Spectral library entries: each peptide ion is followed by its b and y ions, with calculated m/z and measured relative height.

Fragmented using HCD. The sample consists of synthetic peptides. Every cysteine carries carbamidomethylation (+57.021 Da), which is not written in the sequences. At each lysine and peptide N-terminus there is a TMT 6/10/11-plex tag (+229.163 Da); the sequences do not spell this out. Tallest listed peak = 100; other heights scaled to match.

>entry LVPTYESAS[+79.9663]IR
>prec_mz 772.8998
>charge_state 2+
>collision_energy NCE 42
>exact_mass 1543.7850
|| m/z || intensité [%] || attribution ||
|| 175.119 || 30.00 || y(1) ||
|| 288.203 || 13.00 || y(2) ||
|| 343.254 || 100.00 || b(1) ||
|| 442.323 || 48.00 || b(2) ||
|| 640.423 || 8.00 || b(4) ||
|| 803.486 || 3.00 || b(5) ||
|| 932.529 || 3.00 || b(6) ||
|| 1019.561 || 1.00 || b(7) ||

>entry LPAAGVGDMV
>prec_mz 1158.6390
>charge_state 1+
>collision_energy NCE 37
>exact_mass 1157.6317
|| m/z || intensité [%] || attribution ||
|| 249.127 || 4.00 || y(2) ||
|| 343.254 || 100.00 || b(1) ||
|| 421.175 || 1.00 || y(4) ||
|| 440.307 || 13.00 || b(2) ||
|| 511.344 || 30.00 || b(3) ||
|| 520.244 || 1.00 || y(5) ||
|| 577.265 || 1.00 || y(6) ||
|| 582.381 || 18.01 || b(4) ||
|| 639.403 || 25.00 || b(5) ||
|| 648.302 || 2.00 || y(7) ||
|| 738.471 || 6.00 || b(6) ||
|| 795.493 || 2.00 || b(7) ||
|| 816.392 || 4.00 || y(9) ||
|| 910.520 || 10.00 || b(8) ||
|| 1041.560 || 1.00 || b(9) ||

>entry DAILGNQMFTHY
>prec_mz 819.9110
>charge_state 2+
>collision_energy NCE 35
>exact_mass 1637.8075
|| m/z || intensité [%] || attribution ||
|| 319.140 || 100.00 || y(2) ||
|| 345.197 || 31.01 || b(1) ||
|| 416.234 || 26.00 || b(2) ||
|| 420.188 || 24.00 || y(3) ||
|| 529.318 || 79.00 || b(3) ||
|| 642.402 || 60.99 || b(4) ||
|| 699.424 || 16.00 || b(5) ||
|| 813.467 || 45.00 || b(6) ||
|| 941.525 || 60.01 || b(7) ||
|| 1072.566 || 28.00 || b(8) ||
|| 1219.634 || 28.00 || b(9) ||
|| 1320.682 || 20.00 || b(10) ||